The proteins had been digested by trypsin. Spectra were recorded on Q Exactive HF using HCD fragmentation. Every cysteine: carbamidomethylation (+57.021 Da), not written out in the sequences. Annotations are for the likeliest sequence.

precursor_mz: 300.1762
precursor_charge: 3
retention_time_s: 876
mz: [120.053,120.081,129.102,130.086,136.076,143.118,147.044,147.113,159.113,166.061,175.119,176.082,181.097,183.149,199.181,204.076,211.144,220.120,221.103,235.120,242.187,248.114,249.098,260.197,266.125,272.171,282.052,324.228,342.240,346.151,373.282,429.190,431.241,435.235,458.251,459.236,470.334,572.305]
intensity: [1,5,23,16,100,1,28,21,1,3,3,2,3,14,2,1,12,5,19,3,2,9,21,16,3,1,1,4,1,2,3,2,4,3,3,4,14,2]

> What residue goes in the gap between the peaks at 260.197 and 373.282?
Delta = 113.085; match: leucine or isoleucine (L/I) (residue mass 113.084).

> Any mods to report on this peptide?
No, none to report.

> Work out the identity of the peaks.
y1 147.113
y2 260.197
y3 373.282
y4 470.334
b3 429.190
y1-H2O 129.102
y1-NH3 130.086
y2-H2O 242.187
internal PI-CO 183.149
internal PI 211.144
internal HP 235.120
internal QH 266.125
internal PIL 324.228
imm Y 136.076

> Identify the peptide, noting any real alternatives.
YQHPILK (99%)

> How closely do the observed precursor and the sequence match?
Expected m/z 300.1764; deviation -0.5 ppm.